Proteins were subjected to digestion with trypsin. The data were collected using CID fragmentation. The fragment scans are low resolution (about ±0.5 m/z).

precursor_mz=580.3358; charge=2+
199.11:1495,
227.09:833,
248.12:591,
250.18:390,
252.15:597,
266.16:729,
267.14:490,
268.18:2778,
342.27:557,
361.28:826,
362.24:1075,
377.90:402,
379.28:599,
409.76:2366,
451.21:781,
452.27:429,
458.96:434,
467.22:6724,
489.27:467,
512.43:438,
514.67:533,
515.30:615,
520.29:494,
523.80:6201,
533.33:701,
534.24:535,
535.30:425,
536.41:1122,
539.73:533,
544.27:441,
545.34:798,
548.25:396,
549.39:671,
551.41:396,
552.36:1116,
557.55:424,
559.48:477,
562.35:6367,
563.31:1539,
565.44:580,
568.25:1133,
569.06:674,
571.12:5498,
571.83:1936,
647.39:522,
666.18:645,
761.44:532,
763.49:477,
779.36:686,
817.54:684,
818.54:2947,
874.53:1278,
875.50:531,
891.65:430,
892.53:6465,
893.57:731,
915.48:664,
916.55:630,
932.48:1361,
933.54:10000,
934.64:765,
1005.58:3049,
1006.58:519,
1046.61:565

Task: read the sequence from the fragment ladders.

For precursor m/z 580.3358 and charge 2+: neutral mass 1158.657 Da.

y ions: C-terminus first, starting mass water plus a proton (19.018):
y? 268.18: +249.16 = residues not identified by this step
y? 533.33: +265.15 = a mass that would fit H + K/Q
y? 647.39: +114.06 = N
y? 761.44: +114.05 = N
y? 818.54: +57.10 = G
y? 933.54: +115.00 = D
y? 1046.61: +113.07 = L/I
From: last y ion; to: whole peptide (MH+); difference: 113.05 = L/I

b ions: N-terminus first, starting mass one proton (1.007):
b2 227.09: +226.08 = a mass that would fit E + P, or L/I + L/I
b3 342.27: +115.18 = D
b? 763.49: +421.22 = residues not identified by this step
b? 892.53: +129.04 = E
b? 1005.58: +113.05 = L/I
Mass difference, last b ion to MH+ minus H2O: 136.07 = residues not identified by this step

Joining the ladders at b 763.49 and y 533.33: 136.15 = residues not identified by this step

Reading, N- to C-terminus: LLDGNN[gap 136.15]EL[gap 136.07] (unresolved stretches are given as masses). L is written for L/I.

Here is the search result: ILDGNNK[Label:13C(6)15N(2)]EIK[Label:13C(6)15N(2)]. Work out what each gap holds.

136.15 Da is K[Label:13C(6)15N(2)], whose residues add up to 136.109.
136.07 Da is K[Label:13C(6)15N(2)], whose residues add up to 136.109.
Calculated mass 1158.658 Da; observed 1158.657 Da.

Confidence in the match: high
Fragment ions:
a2	199.11
b2	227.09
y2-H2O	250.18
y2	268.18
b3	342.27
y3-H2O	379.28
y7++	409.76
y8++	467.22
y9++	523.80
y4	533.33
parent-H2O++	571.12
y5	647.39
y6	761.44
b7	763.49
y7	818.54
b8-H2O	874.53
b8	892.53
b8 isotope	893.57
y8-H2O	915.48
y8	933.54
y8 isotope	934.64
b9	1005.58
b9 isotope	1006.58
y9	1046.61